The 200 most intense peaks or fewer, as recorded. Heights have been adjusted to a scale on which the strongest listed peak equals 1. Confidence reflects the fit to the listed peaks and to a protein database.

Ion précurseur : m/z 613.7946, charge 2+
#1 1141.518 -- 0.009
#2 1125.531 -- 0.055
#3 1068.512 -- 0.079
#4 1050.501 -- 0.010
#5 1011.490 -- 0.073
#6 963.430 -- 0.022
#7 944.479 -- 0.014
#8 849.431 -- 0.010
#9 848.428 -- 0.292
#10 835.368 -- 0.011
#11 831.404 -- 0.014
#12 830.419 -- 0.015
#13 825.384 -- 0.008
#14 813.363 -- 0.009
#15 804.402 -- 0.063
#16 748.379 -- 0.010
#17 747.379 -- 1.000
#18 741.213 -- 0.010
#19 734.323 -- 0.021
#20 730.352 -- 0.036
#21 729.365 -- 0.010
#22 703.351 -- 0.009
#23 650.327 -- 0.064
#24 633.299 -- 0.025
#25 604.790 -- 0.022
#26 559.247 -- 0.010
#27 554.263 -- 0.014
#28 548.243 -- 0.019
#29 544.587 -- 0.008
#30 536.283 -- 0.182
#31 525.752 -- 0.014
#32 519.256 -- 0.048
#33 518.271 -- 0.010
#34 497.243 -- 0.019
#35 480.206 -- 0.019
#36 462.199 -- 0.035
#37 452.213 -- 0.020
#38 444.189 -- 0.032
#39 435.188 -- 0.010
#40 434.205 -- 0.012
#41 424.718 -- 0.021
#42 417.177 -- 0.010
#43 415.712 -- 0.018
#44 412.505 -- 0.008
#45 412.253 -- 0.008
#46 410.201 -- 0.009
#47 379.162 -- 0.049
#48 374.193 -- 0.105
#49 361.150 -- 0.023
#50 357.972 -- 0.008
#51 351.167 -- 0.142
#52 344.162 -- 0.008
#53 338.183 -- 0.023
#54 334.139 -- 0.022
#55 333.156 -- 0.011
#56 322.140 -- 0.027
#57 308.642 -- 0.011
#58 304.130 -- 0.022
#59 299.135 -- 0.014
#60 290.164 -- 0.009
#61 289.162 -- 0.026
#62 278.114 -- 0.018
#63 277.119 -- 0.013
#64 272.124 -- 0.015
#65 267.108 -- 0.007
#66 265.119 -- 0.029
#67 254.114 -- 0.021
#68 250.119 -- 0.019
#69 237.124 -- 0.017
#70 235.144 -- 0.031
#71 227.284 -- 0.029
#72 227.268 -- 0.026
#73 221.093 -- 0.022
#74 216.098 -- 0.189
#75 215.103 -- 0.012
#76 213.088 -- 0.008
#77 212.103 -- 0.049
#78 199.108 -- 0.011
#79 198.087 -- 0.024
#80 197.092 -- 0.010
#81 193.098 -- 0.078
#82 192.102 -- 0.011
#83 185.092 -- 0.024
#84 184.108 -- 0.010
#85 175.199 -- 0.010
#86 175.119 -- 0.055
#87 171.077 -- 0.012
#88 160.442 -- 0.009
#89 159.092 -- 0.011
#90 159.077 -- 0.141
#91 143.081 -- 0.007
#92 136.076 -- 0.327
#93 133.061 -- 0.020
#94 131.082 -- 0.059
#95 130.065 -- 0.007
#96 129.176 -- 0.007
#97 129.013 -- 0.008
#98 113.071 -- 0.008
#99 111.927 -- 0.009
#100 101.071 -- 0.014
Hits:
- TGGYTPNPTYR (99%)
Modified residues: none
Elemental formula: C54H79N15O18
Monoisotopic mass: 1225.5728 Da
Mass error: +1.5 ppm
Share of listed intensity explained: 83%
Cleavages seen: 9 of 10
Specificity: one end was not made by the enzyme
Order taken from the database: P8-T9
Fragment assignments: 131.082 = a2 | 136.076 = imm Y | 159.077 = b2 | 175.119 = y1 | 184.108 = PN-CO internal | 193.098 = GY-CO internal | 198.087 = b3-H2O | 199.108 = TP internal | 212.103 = PN internal | 216.098 = b3 | 221.093 = GY internal | 237.124 = YT-CO internal | 265.119 = YT internal | 278.114 = GGY internal | 304.130 = GYT-H2O internal | 322.140 = GYT internal | 338.183 = y2 | 351.167 = a4 | 361.150 = b4-H2O | 374.193 = y6^2+ | 379.162 = b4 | 410.201 = TPNP internal | 415.712 = y7-H2O^2+ | 424.718 = y7^2+ | 452.213 = a5 | 462.199 = b5-H2O | 480.206 = b5 | 497.243 = y8-H2O^2+ | 518.271 = y4-H2O | 519.256 = y4-NH3 | 525.752 = y9-H2O^2+ | 536.283 = y4 | 554.263 = y10-H2O^2+ | 559.247 = b6-H2O | 604.790 = precursor-H2O^2+ | 633.299 = y5-NH3 | 650.327 = y5 | 729.365 = y6-H2O | 730.352 = y6-NH3 | 747.379 = y6 | 748.379 = y6 13C | 830.419 = y7-H2O | 831.404 = y7-NH3 | 848.428 = y7 | 849.431 = y7 13C | 1011.490 = y8 | 1050.501 = y9-H2O | 1068.512 = y9 | 1125.531 = y10

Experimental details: Proteins were proteolysed with trypsin. Note that fragmentation was by HCD.